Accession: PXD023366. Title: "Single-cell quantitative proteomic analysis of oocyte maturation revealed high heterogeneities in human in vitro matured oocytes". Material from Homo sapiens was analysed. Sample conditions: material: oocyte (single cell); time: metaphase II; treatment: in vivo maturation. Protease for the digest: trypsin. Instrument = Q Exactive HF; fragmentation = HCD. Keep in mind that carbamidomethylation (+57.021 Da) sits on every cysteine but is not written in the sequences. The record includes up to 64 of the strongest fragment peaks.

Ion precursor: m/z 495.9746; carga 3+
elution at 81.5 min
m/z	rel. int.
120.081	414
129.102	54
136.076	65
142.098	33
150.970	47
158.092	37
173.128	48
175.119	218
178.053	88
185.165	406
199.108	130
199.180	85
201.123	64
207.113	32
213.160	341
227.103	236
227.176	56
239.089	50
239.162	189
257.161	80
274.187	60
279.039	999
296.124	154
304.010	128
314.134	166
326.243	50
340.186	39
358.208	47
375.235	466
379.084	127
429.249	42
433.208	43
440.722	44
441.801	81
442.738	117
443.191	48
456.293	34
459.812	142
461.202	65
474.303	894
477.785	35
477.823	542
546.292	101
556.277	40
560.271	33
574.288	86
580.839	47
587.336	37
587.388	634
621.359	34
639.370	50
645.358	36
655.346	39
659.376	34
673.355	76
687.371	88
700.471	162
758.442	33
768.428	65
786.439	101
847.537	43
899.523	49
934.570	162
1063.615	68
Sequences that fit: {"VLLPESFLIVTVR": "99%"}
Modified residues: none; Protein's organism: Homo sapiens; Observed mass: 1484.902 Da; Stretches of unproven order: V1-L2
Peak annotations: imm F 120.081 | y1-NH3 158.092 | VT-CO internal 173.128 | y1 175.119 | a2 185.165 | PE-CO internal 199.108 | LL-CO internal 199.180 | VT internal 201.123 | b2 213.160 | PE internal 227.103 | LL internal 227.176 | y2-NH3 257.161 | y2 274.187 | PES-H2O internal 296.124 | PES internal 314.134 | b3 326.243 | LPE internal 340.186 | y3-NH3 358.208 | y3 375.235 | y4-H2O 456.293 | PESF internal 461.202 | y4 474.303 | PESFL internal 574.288 | y10++ 580.839 | y5 587.388 | b6-H2O 621.359 | b6 639.370 | PESFLI internal 687.371 | y6 700.471 | a7 758.442 | b7-H2O 768.428 | b7 786.439 | y7 847.537 | b8 899.523 | y8 934.570 | y9 1063.615